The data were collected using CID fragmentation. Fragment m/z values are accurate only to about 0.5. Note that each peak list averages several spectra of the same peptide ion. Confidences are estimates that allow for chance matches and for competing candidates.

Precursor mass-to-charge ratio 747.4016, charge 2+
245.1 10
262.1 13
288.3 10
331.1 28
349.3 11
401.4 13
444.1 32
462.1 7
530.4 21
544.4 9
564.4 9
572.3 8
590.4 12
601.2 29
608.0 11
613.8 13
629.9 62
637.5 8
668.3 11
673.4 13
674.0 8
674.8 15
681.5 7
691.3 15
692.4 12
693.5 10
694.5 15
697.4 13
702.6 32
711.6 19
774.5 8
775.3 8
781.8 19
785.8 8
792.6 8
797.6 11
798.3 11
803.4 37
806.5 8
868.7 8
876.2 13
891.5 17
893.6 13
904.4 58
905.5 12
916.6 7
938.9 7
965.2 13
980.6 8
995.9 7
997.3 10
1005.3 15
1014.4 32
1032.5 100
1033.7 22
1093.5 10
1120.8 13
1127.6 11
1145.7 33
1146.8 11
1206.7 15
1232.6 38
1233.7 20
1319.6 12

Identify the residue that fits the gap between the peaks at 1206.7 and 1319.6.
The match is leucine or isoleucine (L/I): gap 112.9, residue mass 113.1.

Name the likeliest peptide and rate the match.
NFSIQTTTAEILR (prob. 99%)

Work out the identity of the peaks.
* 288.3 = y2
* 401.4 = y3
* 530.4 = y4
* 601.2 = y5
* 702.6 = y6
* 803.4 = y7
* 904.4 = y8
* 1032.5 = y9
* 1145.7 = y10
* 1232.6 = y11
* 262.1 = b2
* 349.3 = b3
* 462.1 = b4
* 590.4 = b5
* 691.3 = b6
* 792.6 = b7
* 893.6 = b8
* 1093.5 = b10
* 1206.7 = b11
* 1319.6 = b12
* 1127.6 = y10-H2O
* 681.5 = y12-H2O++
* 245.1 = b2-NH3
* 331.1 = b3-H2O
* 572.3 = b5-H2O
* 673.4 = b6-H2O
* 774.5 = b7-H2O
* 444.1 = b4-H2O or y8-H2O++
* 905.5 = y8 isotope
* 1033.7 = y9 isotope
* 1146.8 = y10 isotope
* 1233.7 = y11 isotope

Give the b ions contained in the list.
b2, b3, b4, b5, b6, b7, b8, b10, b11 and b12.

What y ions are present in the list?
y2, y3, y4, y5, y6, y7, y8, y9, y10 and y11.

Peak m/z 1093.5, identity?
That's b10 at m/z 1093.5, in other words the first 10 residues (NFSIQTTTAE), charge 1+.

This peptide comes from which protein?
Sister chromatid cohesion protein pds5 (pds5, Q9HFF5), residues 700 to 712.